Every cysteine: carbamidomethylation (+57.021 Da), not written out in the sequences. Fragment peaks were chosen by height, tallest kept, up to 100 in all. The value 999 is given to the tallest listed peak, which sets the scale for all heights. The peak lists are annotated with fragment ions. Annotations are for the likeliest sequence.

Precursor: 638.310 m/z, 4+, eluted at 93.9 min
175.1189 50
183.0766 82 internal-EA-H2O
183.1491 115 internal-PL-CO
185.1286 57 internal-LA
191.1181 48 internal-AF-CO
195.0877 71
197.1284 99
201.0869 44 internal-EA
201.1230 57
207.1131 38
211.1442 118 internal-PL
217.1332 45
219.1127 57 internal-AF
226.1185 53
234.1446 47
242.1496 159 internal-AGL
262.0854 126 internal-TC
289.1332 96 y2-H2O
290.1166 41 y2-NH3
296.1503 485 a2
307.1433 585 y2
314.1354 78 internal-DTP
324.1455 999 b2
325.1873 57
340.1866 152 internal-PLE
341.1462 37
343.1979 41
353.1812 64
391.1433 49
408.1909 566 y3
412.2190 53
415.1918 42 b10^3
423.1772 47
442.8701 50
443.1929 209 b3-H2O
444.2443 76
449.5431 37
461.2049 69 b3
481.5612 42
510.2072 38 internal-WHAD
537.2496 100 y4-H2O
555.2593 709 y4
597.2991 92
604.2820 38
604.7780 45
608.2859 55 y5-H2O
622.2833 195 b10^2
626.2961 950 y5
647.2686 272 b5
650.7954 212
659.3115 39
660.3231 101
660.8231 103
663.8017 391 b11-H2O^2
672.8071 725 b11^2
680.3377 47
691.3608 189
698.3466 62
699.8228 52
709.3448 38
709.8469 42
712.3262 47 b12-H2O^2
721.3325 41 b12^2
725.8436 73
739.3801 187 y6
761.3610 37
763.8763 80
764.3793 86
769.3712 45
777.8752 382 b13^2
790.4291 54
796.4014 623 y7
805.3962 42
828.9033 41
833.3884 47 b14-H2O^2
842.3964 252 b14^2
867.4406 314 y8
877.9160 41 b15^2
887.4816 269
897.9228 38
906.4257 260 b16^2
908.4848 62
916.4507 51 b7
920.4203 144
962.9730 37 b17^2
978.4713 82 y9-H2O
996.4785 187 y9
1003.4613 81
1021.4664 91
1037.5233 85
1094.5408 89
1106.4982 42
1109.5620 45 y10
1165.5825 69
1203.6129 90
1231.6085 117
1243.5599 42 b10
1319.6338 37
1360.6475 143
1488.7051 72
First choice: HWHADLRPDDTPLEAGLAFTCK
Match confidence: 99%
Other candidates: none found
PTMs: only the fixed ones
Elemental formula: C113H168N32O34S
Theoretical neutral mass: 2549.2121 Da
Intensity explained: 72%
Source protein: Sarcosine dehydrogenase, mitochondrial (sardh, A0A8C4NZ72)
Position in protein: 776-797
Neutral mass: 2549.211 Da

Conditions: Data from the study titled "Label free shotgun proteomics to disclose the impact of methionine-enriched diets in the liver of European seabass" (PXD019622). The sample under study is from Dicentrarchus labrax. Experimental condition: material: liver; time: 85 days of feeding. Digestion was done with trypsin. Source instrument: Q Exactive.